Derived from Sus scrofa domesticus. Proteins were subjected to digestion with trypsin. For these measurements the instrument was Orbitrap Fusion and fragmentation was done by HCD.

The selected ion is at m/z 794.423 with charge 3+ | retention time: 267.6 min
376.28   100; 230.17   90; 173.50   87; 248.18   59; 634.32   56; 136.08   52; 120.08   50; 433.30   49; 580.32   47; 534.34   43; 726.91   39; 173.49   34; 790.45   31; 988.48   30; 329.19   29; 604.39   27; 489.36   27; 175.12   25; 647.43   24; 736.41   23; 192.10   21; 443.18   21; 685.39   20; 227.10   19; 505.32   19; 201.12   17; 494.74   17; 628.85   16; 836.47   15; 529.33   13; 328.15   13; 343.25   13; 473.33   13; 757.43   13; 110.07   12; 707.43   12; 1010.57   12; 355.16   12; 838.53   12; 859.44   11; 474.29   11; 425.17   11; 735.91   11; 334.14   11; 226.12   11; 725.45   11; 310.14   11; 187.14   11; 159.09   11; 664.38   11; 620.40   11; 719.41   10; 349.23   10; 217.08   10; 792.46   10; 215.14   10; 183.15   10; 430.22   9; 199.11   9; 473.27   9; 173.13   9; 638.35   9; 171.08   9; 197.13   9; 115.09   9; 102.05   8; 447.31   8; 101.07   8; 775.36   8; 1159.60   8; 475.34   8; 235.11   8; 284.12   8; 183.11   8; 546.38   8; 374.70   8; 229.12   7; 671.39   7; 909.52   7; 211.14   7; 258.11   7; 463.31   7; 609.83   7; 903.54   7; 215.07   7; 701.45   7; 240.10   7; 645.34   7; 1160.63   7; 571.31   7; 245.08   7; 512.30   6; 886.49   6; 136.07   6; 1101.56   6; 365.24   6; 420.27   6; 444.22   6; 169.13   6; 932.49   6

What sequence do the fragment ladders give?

The precursor, m/z 794.423 with charge state 3+, has neutral mass 2380.247 Da.

Reading from the C-terminal end, the y series starts at water plus a proton (19.018):
y1 376.28: +357.26 = K(+229.16)
y? 604.39: +228.11 = a gap (could be D + L/I, or E + V, or M + P, in either order)
y? 719.41: +115.02 = D
y? 790.45: +71.04 = A
y? 903.54: +113.09 = L/I
Delta mass, final y ion to intact peptide (MH+): 1477.71 = a gap (residues unknown)

The b series is read from the N-terminus and starts from a proton (1.007):
b1 343.25: +342.24 = L/I with the terminal +229.16
b2 474.29: +131.04 = M
b3 634.32: +160.03 = C(+57.02)
b5 859.44: +225.12 = a gap (could be P + Q, in either order)
b6 988.48: +129.04 = E
b7 1101.56: +113.08 = L/I

Joining the ladders at b 1101.56 and y 903.54: 377.16 = a gap (residues unknown)

Putting the steps together: [+229.1629]-LMC[+57.0215](225.12 Da)EL(377.16 Da)LAD(228.11 Da)K[+229.1629]. This is not a full sequence. Leu and Ile weigh the same, so both are written L.

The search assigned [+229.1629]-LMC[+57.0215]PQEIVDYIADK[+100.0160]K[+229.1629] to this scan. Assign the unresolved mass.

Gap 225.12 -> PQ (225.111)
Gap 377.16 -> VDY (377.159)
Gap 228.11 -> K[+100.0160] (228.111)
Calculated mass 2380.242 Da; observed 2380.247 Da.

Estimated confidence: 90%
Peaks accounted for:
* 101.07 = imm Q
* 102.05 = imm E
* 136.08 = imm Y
* 230.17 = tag ion
* 343.25 = b1
* 355.16 = internal PQE
* 376.28 = y1
* 474.29 = b2
* 604.39 = y2
* 634.32 = b3
* 719.41 = y3
* 790.45 = y4
* 859.44 = b5
* 903.54 = y5
* 988.48 = b6
* 1101.56 = b7